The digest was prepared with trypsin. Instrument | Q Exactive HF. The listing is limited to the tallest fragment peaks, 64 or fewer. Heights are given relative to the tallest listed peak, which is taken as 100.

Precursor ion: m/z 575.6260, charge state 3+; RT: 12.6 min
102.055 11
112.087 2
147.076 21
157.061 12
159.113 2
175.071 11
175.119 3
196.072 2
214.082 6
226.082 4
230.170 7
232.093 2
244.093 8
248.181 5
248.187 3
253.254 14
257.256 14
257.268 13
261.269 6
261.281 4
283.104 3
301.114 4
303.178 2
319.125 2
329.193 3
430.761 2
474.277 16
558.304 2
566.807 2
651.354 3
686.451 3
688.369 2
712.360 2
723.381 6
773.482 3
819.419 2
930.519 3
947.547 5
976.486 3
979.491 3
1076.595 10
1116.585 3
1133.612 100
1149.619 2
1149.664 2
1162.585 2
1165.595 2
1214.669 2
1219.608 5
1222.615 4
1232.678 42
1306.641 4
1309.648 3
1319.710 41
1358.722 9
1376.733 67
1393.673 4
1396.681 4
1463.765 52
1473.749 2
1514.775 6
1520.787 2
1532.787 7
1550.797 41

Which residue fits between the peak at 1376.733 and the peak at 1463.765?
The residue mass of serine (S) is 87.032, which matches the gap of 87.032.

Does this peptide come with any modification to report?
Affirmative: a TMT 6/10/11-plex tag on K13.

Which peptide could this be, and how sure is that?
SSSSGSVGESSSK[TMT6plex]GPR
Assignment confidence: almost certain, 99%

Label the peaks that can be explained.
y(1)	175.119
y(3)	329.193
y(4)	686.451
y(5)	773.482
y(6)²⁺	430.761
y(7)	947.547
y(7)²⁺	474.277
y(8)	1076.595
y(9)	1133.612
y(10)	1232.678
y(11)	1319.710
y(12)	1376.733
y(13)	1463.765
y(14)	1550.797
y(15)²⁺	819.419
b(2)	175.071
b(13)	1396.681
y(7)-NH3	930.519
y(9)-NH3	1116.585
y(9)-H2O²⁺	558.304
y(10)-H2O	1214.669
y(11)-H2O²⁺	651.354
y(12)-H2O	1358.722
y(13)-H2O²⁺	723.381
y(14)-H2O	1532.787
b(2)-H2O	157.061
b(3)-H2O	244.093
a(2)	147.076
internal SSG-H2O	214.082
internal SSG	232.093
internal SSSG	319.125
immonium E	102.055
immonium R-NH3	112.087
whole tag	230.170

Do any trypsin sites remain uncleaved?
The peptide has 1, after K13.